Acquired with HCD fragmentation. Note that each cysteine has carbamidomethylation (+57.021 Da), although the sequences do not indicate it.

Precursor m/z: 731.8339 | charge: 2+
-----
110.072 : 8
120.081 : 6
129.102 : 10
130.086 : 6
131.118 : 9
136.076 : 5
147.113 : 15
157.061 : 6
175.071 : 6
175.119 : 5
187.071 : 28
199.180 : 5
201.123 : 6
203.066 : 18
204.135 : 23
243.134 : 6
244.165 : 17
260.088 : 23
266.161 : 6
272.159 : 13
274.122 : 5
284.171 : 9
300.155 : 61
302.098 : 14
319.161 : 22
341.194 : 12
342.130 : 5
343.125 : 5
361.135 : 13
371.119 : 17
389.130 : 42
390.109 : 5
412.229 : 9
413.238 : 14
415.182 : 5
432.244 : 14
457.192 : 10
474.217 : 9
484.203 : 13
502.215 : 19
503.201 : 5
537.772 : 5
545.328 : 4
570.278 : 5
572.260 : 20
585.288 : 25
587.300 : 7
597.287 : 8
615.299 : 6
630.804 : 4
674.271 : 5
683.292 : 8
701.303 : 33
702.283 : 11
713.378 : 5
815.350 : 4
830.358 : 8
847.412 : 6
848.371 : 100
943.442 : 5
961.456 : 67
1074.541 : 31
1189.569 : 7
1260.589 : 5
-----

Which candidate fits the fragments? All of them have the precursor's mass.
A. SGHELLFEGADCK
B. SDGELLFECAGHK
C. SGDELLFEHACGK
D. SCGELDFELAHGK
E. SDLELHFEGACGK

Choice B (SDGELLFECAGHK).

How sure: very high, 99%
Identified fragments:
imm. H	110.072
imm. F	120.081
y1-H2O	129.102
y1-NH3	130.086
y1	147.113
a2	175.071
int GE	187.071
b2	203.066
int EL	243.134
b3	260.088
y2-H2O	266.161
y2	284.171
int GEL	300.155
int DGE	302.098
y3	341.194
a4	361.135
b4-H2O	371.119
b4	389.130
y4	412.229
int GELL	413.238
int DGEL	415.182
a5	474.217
b5-H2O	484.203
b5	502.215
y9^2+	537.772
y5	572.260
a6	587.300
b6-H2O	597.287
b6	615.299
y11^2+	630.804
y6-H2O	683.292
y6	701.303
y7-H2O	830.358
y7	848.371
y8-H2O	943.442
y8	961.456
y9	1074.541